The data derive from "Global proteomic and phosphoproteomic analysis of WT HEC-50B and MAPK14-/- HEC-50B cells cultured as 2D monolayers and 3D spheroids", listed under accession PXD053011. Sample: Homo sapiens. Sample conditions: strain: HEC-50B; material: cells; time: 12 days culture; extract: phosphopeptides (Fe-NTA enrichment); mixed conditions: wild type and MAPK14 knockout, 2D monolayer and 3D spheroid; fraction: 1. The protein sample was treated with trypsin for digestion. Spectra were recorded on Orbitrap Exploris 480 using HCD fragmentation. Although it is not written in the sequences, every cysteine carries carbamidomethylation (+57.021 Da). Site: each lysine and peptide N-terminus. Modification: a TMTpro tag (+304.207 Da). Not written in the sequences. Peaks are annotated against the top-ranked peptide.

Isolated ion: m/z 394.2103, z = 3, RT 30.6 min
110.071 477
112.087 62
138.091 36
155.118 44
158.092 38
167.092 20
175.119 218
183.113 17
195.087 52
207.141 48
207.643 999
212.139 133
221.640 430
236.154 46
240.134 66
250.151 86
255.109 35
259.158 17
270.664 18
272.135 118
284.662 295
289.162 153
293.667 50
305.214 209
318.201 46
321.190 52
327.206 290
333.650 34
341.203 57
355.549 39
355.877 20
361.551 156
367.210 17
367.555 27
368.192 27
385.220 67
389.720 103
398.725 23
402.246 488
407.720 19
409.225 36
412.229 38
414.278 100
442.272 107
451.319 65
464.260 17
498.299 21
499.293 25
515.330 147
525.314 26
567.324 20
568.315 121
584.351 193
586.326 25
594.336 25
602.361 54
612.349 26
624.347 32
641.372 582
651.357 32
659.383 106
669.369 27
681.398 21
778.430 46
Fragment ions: 175.119 -> y1; 289.162 -> y2; 402.246 -> y3; 515.330 -> y4; 442.272 -> b1; 221.640 -> b1++; 499.293 -> b2; 250.151 -> b2++; 333.650 -> b3++; 158.092 -> y1-NH3; 272.135 -> y2-NH3; 385.220 -> y3-NH3; 498.299 -> y4-NH3; 584.351 -> y5-H3PO4; 641.372 -> y6-H3PO4; 321.190 -> y6-H3PO4++; 568.315 -> b3-H3PO4; 284.662 -> b3-H3PO4++; 681.398 -> b4-H3PO4; 341.203 -> b4-H3PO4++; 414.278 -> a1; 361.551 -> parent-H3PO4+++; 110.071 -> imm(H); 112.087 -> imm(R-NH3); 305.214 -> cleaved tag
Proposed sequence: HGS(+79.97)ILNR - secure, 99%
Modifications: phosphorylation on S3; Chemical formula: C41[13C]7H83N14[15N]2O16P; Explained intensity: 61%; Protein match: Rho guanine nucleotide exchange factor 12 (ARHGEF12, Q9NZN5); Protein positions: 20-26; Precursor neutral mass: 1179.609 Da